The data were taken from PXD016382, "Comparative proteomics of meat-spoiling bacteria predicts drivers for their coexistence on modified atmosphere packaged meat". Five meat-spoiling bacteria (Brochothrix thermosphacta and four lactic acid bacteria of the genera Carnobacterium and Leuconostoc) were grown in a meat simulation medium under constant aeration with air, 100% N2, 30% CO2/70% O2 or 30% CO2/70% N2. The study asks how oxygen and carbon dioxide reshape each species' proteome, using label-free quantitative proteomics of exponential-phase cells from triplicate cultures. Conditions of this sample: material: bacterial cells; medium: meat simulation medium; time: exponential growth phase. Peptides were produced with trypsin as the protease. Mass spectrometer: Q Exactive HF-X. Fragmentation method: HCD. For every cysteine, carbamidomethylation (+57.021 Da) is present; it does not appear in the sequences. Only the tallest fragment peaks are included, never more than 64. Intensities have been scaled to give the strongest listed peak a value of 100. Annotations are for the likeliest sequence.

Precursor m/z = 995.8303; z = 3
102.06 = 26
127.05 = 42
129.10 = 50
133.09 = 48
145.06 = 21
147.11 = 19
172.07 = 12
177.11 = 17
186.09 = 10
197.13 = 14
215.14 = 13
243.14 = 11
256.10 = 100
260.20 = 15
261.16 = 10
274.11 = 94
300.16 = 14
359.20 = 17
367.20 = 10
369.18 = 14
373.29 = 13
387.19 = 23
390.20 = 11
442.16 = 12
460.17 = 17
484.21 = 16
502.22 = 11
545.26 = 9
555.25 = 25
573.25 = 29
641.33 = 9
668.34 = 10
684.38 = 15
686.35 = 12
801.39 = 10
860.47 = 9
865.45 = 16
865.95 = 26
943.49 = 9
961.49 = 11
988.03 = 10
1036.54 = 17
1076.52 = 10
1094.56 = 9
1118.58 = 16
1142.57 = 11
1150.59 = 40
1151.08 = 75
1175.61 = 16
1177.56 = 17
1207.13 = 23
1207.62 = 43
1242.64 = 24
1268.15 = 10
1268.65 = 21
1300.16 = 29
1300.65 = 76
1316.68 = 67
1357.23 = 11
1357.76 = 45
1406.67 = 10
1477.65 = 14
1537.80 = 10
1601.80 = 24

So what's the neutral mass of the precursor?
Neutral mass = 3 × (m/z − 1.00728) = 2984.469 Da.

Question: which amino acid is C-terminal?
Lysine [K].

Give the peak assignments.
147.11 = y1+ +K, 260.20 = y2+ +L, 373.29 = y3+ +L, 961.49 = y7+, 1076.52 = y8+ +D, 1177.56 = y9+ +T, 1601.80 = y13+, 801.39 = y13++, 865.45 = y14++ +K, 943.49 = y16++ +GV, 1150.59 = y20++, 1207.13 = y21++ +I, 1242.64 = y22++ +A, 1300.16 = y23++ +D, 145.06 = b2+ +GS, 274.11 = b3+ +E, 387.19 = b4+ +I, 502.22 = b5+ +D, 573.25 = b6+ +A, 686.35 = b7+ +I, 129.10 = y1-H2O+, 1537.80 = y13-CH4SO+, 1118.58 = y20-CH4SO++, 1268.15 = y23-CH4SO++, 127.05 = b2-H2O+, 256.10 = b3-H2O+, 369.18 = b4-H2O+, 484.21 = b5-H2O+, 555.25 = b6-H2O+, 668.34 = b7-H2O+, 359.20 = a4+, 545.26 = a6+, 300.16 = int(IDA), 641.33 = int(PVEVTD), 102.06 = imm(E), 865.95 = y14++ isotope, 1268.65 = y23-CH4SO++ isotope, 1300.65 = y23++ isotope

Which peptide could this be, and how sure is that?
1. GSEIDAINDNAGVKPVEVTDDM(ox)YYLLK (0.99)

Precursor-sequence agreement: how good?
Taking 995.8181 as the calculated m/z, the error equals +12.2 ppm.

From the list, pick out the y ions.
y1, y2, y3, y7, y8, y9, y13, y14, y16, y20, y21, y22 and y23.

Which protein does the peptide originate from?
FAD:protein FMN transferase (RAK27_12655, A0AAW9K188, Carnobacterium maltaromaticum), residues 91 to 117.